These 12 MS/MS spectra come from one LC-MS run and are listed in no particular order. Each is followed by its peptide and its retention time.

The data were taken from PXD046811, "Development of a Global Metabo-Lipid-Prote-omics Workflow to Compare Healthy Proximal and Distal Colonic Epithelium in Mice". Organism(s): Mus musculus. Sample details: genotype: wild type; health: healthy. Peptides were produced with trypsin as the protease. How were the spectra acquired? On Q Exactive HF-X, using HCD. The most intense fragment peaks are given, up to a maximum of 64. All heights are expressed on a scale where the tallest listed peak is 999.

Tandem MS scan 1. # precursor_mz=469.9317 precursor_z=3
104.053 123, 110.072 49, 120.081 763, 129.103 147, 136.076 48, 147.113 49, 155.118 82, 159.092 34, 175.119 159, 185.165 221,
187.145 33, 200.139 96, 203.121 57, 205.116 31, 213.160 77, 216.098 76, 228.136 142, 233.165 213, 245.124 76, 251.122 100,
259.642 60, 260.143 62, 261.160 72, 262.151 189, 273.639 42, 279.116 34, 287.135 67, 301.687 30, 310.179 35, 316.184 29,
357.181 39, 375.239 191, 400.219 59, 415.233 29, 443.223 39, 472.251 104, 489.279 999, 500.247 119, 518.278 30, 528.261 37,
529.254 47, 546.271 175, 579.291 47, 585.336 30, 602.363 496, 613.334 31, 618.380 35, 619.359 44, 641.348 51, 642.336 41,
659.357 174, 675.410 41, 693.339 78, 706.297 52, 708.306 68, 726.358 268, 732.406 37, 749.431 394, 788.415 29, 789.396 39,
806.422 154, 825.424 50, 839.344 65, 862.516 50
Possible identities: {"MKNTAIFINISR": "95%"}
Peak labels:
imm(M) 104.053
imm(F) 120.081
y1 175.119
int. IN-CO 200.139
int. NT 216.098
int. IN 228.136
int. IF-CO 233.165
y2-NH3 245.124
b2 260.143
int. IF 261.160
y2 262.151
b5^2+ 273.639
int. NTA 287.135
y5^2+ 301.687
y3 375.239
int. NTAI 400.219
int. KNTA 415.233
y4-NH3 472.251
y4 489.279
a5 518.278
b5-H2O 528.261
b5 546.271
y5-NH3 585.336
y5 602.363
b6-H2O 641.348
b6 659.357
y6-NH3 732.406
y6 749.431
b7-H2O 788.415
b7-NH3 789.396
b7 806.422
y7 862.516
RT (min): 72.1

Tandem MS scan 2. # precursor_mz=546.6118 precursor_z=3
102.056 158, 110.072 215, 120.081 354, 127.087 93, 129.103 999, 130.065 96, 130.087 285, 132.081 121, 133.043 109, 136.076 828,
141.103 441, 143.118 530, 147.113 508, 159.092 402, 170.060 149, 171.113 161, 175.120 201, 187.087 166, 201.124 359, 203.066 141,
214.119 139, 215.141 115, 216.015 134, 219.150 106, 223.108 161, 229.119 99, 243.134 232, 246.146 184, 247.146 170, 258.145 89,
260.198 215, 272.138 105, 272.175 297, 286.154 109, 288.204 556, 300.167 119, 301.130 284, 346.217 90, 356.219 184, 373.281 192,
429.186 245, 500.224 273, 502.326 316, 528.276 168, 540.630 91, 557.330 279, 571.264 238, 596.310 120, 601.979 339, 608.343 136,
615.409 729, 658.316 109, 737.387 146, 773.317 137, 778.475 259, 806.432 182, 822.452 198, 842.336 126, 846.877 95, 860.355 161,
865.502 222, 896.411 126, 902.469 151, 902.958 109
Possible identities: {"YHQAASDSYLELLK": "99%"}
Peak labels:
imm(E) 102.056
imm(H) 110.072
y1-H2O 129.103
y1-NH3 130.087
imm(Y) 136.076
y1 147.113
y2 260.198
b2 301.130
int. LEL 356.219
y3 373.281
b3 429.186
b4 500.224
y4 502.326
b5 571.264
y11-H2O^2+ 596.310
y5 615.409
b7 773.317
y6 778.475
b8-H2O 842.336
b8 860.355
y7 865.502
RT (min): 78.9

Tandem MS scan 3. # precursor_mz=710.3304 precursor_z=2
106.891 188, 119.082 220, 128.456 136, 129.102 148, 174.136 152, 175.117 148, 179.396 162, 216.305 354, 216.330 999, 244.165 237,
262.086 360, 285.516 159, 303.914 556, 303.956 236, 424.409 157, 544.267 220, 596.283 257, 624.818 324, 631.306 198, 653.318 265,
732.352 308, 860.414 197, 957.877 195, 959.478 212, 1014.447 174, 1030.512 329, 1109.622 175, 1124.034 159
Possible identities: {"TC[+57.0215]QAVQTSGDQPK": "99%"}
Peak labels:
y1-H2O 129.102
y2 244.165
b2 262.086
y5 544.267
y6 631.306
y7 732.352
y8 860.414
y9 959.478
y10 1030.512
RT (min): 26.4

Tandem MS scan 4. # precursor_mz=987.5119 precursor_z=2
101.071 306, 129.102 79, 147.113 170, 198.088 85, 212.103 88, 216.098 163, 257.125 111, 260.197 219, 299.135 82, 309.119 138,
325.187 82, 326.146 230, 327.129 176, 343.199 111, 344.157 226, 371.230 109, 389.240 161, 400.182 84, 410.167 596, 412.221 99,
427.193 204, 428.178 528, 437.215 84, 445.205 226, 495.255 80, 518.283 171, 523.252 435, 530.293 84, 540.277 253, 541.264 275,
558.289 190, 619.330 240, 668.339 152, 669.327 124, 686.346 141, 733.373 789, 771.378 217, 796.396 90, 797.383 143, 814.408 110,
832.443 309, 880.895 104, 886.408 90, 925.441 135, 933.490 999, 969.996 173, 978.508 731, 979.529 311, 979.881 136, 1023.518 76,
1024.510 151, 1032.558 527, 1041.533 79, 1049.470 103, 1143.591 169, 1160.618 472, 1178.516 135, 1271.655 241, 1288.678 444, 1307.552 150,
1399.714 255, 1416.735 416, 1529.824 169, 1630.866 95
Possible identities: {"QSQTLQQQVTVNTEELK": "99%"}
Peak labels:
a1 101.071
y1-H2O 129.102
y1 147.113
b2-H2O 198.088
b2 216.098
int. QQ 257.125
y2 260.197
int. QTL-H2O 325.187
b3-H2O 326.146
b3-NH3 327.129
int. QTL 343.199
b3 344.157
y3-H2O 371.230
y3 389.240
b4-H2O 427.193
b4-NH3 428.178
b4 445.205
y4 518.283
a5 530.293
b5-H2O 540.277
b5-NH3 541.264
b5 558.289
y5 619.330
b6-H2O 668.339
b6-NH3 669.327
b6 686.346
y6 733.373
b7-H2O 796.396
b7-NH3 797.383
b7 814.408
y7 832.443
b8-NH3 925.441
y8 933.490
precursor-H2O^2+ 978.508
b9-H2O 1023.518
b9-NH3 1024.510
y9 1032.558
b9 1041.533
y10-NH3 1143.591
y10 1160.618
y11-NH3 1271.655
y11 1288.678
y12-NH3 1399.714
y12 1416.735
y13 1529.824
y14 1630.866
RT (min): 68.9

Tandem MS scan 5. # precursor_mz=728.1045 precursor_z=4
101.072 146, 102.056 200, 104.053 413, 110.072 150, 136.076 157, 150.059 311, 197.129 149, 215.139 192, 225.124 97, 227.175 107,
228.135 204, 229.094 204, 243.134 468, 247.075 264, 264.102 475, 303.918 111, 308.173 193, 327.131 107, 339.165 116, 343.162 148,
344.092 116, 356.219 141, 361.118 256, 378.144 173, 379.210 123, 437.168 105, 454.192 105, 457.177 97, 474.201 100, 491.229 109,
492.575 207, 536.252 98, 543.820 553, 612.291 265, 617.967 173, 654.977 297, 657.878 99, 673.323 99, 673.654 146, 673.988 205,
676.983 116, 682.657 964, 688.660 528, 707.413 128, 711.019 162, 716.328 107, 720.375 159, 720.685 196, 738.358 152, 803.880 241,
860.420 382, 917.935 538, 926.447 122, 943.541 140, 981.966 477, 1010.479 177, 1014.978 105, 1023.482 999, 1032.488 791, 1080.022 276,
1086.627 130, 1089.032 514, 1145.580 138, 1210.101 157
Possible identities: {"VAHAKEENLSMHQMLDQTLLELNNM": "99%"}
Peak labels:
imm(Q) 101.072
imm(E) 102.056
imm(M) 104.053
imm(H) 110.072
y1 150.059
int. TL-H2O 197.129
int. TL 215.139
int. LE-H2O 225.124
int. LL 227.175
int. NL 228.135
int. NN 229.094
int. LE 243.134
y2-NH3 247.075
y2 264.102
b3 308.173
int. LLE 356.219
y3-NH3 361.118
y3 378.144
b4 379.210
y4-NH3 474.201
y4 491.229
b13^3+ 492.575
b14^3+ 536.252
b16^3+ 612.291
b17^3+ 654.977
b18^3+ 688.660
y6-NH3 716.328
b13^2+ 738.358
b14^2+ 803.880
b15^2+ 860.420
b16^2+ 917.935
b17^2+ 981.966
b18-H2O^2+ 1023.482
b18^2+ 1032.488
b19-H2O^2+ 1080.022
b19^2+ 1089.032
b20^2+ 1145.580
b21^2+ 1210.101
RT (min): 107.0

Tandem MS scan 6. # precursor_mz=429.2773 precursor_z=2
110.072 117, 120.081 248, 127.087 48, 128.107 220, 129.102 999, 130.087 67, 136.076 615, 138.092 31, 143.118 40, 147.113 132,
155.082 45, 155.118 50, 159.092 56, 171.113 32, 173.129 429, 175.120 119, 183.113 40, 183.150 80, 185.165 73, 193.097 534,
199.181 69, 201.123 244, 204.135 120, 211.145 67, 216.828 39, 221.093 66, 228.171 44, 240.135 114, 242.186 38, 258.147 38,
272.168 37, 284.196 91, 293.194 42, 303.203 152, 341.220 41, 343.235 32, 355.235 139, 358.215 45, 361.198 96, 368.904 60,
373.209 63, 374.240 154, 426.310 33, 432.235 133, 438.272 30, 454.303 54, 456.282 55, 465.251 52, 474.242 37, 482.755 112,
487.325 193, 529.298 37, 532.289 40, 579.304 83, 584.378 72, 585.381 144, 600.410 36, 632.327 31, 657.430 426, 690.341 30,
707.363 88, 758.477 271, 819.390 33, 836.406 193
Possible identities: {"VTGILAVGK": "99%"}
Peak labels:
y1-H2O 129.102
y1-NH3 130.087
y1 147.113
a2 173.129
b2-H2O 183.113
b2 201.123
y2 204.135
b3-H2O 240.135
b3 258.147
int. GIL 284.196
y3 303.203
int. LAVG 341.220
int. GILA 355.235
y4 374.240
y5 487.325
y6 600.410
y7 657.430
y8 758.477
Probable co-eluting peptide: GYVKEQFAWR (3+), giving y1 175.120, b2 221.093, y2 361.198, y3 432.235, y4 579.304, y5 707.363, y6 836.406
RT (min): 60.5

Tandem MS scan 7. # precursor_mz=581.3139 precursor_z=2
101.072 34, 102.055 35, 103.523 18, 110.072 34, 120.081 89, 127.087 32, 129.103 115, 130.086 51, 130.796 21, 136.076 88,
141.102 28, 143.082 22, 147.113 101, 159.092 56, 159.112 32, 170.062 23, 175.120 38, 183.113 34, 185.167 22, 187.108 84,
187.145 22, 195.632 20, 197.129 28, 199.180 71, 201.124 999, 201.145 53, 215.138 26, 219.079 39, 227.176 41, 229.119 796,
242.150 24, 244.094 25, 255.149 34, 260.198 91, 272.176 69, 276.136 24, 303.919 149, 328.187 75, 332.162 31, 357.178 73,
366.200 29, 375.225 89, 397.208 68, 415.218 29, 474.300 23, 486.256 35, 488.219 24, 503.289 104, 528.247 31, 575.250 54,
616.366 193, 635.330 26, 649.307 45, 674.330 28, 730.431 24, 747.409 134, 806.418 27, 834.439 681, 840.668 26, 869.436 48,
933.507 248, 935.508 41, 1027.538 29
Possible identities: {"DLVSMIQDLK": "99%"}
Peak labels:
imm(Q) 101.072
y1-H2O 129.103
y1-NH3 130.086
y1 147.113
int. VS-CO 159.112
int. VS 187.108
a2 201.124
int. SM 219.079
b2 229.119
int. IQ 242.150
int. QD 244.094
y2 260.198
b3 328.187
int. SMI 332.162
int. IQD 357.178
y3 375.225
b4-H2O 397.208
b4 415.218
y4-NH3 486.256
int. MIQD 488.219
y4 503.289
b5-H2O 528.247
y5 616.366
y6 747.409
y7 834.439
y8 933.507
RT (min): 108.4

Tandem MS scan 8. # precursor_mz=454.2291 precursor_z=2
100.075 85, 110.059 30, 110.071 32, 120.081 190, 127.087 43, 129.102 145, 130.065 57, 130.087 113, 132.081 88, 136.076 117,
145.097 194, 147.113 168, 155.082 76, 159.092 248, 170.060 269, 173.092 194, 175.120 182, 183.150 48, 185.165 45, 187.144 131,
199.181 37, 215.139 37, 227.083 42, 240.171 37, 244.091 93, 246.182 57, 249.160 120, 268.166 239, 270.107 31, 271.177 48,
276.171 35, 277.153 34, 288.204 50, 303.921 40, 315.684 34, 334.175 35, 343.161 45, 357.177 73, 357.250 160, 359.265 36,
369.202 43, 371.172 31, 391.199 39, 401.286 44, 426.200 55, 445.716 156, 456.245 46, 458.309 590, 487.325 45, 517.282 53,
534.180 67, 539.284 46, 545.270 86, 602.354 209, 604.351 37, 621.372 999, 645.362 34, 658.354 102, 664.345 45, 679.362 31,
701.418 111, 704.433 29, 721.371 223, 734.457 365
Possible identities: {"WGFC[+57.0215]PIK": "99%"}
Peak labels:
imm(F) 120.081
y1-H2O 129.102
y1-NH3 130.087
y1 147.113
imm(W) 159.092
y3 357.250
precursor-NH3^2+ 445.716
y4 517.282
y5 664.345
y6 721.371
Probable co-eluting peptide: FKDPGLVDQLVK (3+), giving y2 246.182, b2 276.171, y3 359.265, b3 391.199, y4 487.325, b5 545.270, y5 602.354, b6 658.354, y6 701.418
RT (min): 76.4

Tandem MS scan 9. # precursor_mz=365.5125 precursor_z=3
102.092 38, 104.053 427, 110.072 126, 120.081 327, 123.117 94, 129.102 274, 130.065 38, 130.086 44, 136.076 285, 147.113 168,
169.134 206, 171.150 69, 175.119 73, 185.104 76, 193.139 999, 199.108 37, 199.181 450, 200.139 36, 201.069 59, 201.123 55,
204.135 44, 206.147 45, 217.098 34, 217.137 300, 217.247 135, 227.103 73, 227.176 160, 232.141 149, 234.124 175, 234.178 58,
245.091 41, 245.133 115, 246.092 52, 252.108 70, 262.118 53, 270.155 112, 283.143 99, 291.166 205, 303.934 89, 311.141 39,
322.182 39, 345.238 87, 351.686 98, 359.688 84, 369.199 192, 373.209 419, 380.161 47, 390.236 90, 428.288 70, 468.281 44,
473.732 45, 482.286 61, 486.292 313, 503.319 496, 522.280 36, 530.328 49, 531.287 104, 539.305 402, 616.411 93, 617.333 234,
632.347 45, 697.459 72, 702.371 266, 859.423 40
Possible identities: {"MNFYGLHGR": "99%"}
Peak labels:
imm(M) 104.053
imm(H) 110.072
imm(F) 120.081
imm(Y) 136.076
y1 175.119
y3^2+ 185.104
y2 232.141
b2 246.092
y5^2+ 270.155
y6^2+ 351.686
y3 369.199
y8-NH3^2+ 473.732
y4 482.286
y5-NH3 522.280
y5 539.305
y6 702.371
RT (min): 56.2

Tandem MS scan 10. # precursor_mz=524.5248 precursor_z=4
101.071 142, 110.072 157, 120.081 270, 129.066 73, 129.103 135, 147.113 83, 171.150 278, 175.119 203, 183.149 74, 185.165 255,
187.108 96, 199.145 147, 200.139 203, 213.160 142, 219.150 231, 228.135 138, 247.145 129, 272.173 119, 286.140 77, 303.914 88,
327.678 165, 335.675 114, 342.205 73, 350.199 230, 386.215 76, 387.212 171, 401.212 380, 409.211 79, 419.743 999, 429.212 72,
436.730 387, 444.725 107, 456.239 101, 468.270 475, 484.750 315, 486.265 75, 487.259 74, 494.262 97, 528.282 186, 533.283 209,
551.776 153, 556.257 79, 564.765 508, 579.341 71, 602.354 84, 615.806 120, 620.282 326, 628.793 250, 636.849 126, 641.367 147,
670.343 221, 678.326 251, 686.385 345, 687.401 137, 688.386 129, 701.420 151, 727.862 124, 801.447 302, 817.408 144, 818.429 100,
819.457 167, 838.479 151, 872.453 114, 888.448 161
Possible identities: {"LVEWIVVQC[+57.0215]GPDVGRPDR": "99%"}
Peak labels:
imm(Q) 101.071
y1 175.119
a2 185.165
b2 213.160
b3 342.205
y6^2+ 350.199
int. EWI 429.212
y8^2+ 456.239
y9^2+ 484.750
b4 528.282
y10-NH3^2+ 556.257
y10^2+ 564.765
y11-NH3^2+ 620.282
y11^2+ 628.793
b5 641.367
y12^2+ 678.326
y13^2+ 727.862
RT (min): 86.0

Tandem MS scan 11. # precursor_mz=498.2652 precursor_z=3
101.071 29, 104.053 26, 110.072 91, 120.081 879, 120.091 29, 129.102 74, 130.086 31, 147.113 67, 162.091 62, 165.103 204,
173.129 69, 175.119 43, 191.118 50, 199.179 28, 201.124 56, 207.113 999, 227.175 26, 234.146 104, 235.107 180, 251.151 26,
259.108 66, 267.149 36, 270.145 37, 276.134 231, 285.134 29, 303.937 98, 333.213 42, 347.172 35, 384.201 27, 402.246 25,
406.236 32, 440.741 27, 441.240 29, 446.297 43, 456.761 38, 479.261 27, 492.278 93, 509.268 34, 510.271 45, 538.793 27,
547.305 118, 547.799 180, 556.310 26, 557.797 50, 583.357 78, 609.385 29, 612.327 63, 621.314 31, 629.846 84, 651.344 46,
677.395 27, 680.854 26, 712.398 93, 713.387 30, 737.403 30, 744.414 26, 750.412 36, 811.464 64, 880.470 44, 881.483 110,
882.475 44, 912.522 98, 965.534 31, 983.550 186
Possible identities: {"SFFQATVEHLVSK": "99%"}
Peak labels:
imm(Q) 101.071
imm(H) 110.072
imm(F) 120.081
y1-H2O 129.102
y1-NH3 130.086
y1 147.113
int. TV-CO 173.129
int. TV 201.124
a2 207.113
y2 234.146
b2 235.107
int. HL 251.151
int. FQ 276.134
y3 333.213
int. FQA 347.172
y7^2+ 406.236
y4 446.297
y8^2+ 456.761
int. VEHL 479.261
y9^2+ 492.278
y10-H2O^2+ 547.305
y10-NH3^2+ 547.799
y10^2+ 556.310
y5 583.357
b11-H2O^2+ 621.314
y11^2+ 629.846
y6 712.398
y7 811.464
y8 912.522
y9-H2O 965.534
y9 983.550
RT (min): 90.7

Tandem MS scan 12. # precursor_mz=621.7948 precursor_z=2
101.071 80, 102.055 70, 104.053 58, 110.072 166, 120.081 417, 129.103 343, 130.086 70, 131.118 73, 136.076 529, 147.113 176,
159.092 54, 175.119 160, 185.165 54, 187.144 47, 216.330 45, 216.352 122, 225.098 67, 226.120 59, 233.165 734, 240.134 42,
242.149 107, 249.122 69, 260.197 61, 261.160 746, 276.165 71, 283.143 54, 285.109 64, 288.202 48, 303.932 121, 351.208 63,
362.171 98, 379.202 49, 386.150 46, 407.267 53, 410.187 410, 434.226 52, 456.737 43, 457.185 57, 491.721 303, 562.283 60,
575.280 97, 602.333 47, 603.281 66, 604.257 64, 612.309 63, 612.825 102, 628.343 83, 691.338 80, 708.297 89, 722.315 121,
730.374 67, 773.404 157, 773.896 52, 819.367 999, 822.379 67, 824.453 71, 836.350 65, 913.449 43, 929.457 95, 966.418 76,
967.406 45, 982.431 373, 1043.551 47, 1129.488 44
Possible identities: {"LFYPC[+57.0215]QASEK": "99%"}
Peak labels:
imm(Q) 101.071
imm(E) 102.055
imm(F) 120.081
y1-H2O 129.103
y1-NH3 130.086
imm(Y) 136.076
y1 147.113
a2 233.165
b2 261.160
int. PC[+57.0215]Q 386.150
y7^2+ 410.187
y4 434.226
int. PC[+57.0215]QA 457.185
y8^2+ 491.721
y5 562.283
y6 722.315
y7 819.367
y8 982.431
RT (min): 55.4